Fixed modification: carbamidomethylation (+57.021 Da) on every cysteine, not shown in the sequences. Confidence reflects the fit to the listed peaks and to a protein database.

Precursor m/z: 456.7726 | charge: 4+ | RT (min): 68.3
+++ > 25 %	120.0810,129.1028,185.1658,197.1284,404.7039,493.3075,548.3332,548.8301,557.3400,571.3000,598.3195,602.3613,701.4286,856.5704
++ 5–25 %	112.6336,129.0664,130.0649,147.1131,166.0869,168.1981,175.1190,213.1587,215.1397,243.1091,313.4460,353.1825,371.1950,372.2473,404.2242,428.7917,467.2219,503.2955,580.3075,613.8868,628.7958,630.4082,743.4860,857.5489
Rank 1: ELQNLIQELLQARKK
Conf.: high
Monoisotopic mass: 1823.0629 Da | Precursor error: -0.9 ppm | Cleavages seen: 8 of 14 | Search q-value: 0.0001 | From protein: Calbindin (Calb1, P12658) | Precursor neutral mass: 1823.061 Da | Order not fixed by the main ion series: E1-Q3, N4-L5, Q11-K14
Assignments: y9-17(2+) at 548.83; y9(2+) at 557.34; y8(2+) at 493.31; y9-18(2+) at 548.33; y7 at 856.57; y1-18 at 129.10; b5 at 598.32; internal QN at 243.11; b5-18 at 580.31; a2 at 215.14; b3-18 at 353.18; y5 at 630.41; b3 at 371.20; y6 at 743.49; y6(2+) at 372.25; b4-18 at 467.22; y10(2+) at 613.89; y7(2+) at 428.79; y1 at 147.11

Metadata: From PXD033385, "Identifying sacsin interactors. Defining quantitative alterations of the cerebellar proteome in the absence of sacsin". Organisms in this study: Homo sapiens and Mus musculus. Recorded for this sample: strain: C57BL/6; material: cerebellum; genotype: wild type; extract: whole tissue lysate (8 M urea); method: Orbitrap Exploris 480. The protease here was trypsin. Fragmentation was carried out by HCD.